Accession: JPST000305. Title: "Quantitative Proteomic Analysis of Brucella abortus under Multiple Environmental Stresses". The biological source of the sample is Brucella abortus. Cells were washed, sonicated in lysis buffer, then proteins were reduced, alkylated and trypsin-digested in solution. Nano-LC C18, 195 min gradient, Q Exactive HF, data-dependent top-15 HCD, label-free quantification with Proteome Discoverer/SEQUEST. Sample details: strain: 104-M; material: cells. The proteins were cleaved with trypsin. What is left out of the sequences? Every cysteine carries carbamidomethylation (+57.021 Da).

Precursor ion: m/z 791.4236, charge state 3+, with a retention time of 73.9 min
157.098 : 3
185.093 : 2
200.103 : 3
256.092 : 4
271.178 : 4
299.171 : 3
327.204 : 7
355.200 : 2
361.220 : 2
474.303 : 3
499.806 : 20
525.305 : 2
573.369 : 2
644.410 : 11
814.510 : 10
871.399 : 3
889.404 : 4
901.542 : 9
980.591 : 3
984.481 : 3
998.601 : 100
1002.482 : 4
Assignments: y3 (361.220) | y4 (474.303) | y5 (573.369) | y6 (644.410) | y8 (814.510) | y9 (901.542) | y10 (998.601) | y10 2+ (499.806) | b3 (200.103) | b4 (299.171) | b9 (889.404) | b10 (1002.482) | y10-H2O (980.591) | b9-H2O (871.399) | b10-H2O (984.481) | a4 (271.178) | internal GV (157.098) | internal PS (185.093) | internal PSGI (355.200) | internal PSGIAV (525.305)
Best hit: AAGVLCTESLADSVPSGIAVLVSR, highly likely
Mods: only the fixed ones | Elemental formula: C101H174N28O35S | Monoisotopic mass: 2371.2417 Da | Backbone bonds with an ion: 11 of 23 | From protein: UDP-3-O-acylglucosamine N-acyltransferase (lpxD, P0C111) | Observed mass: 2371.249 Da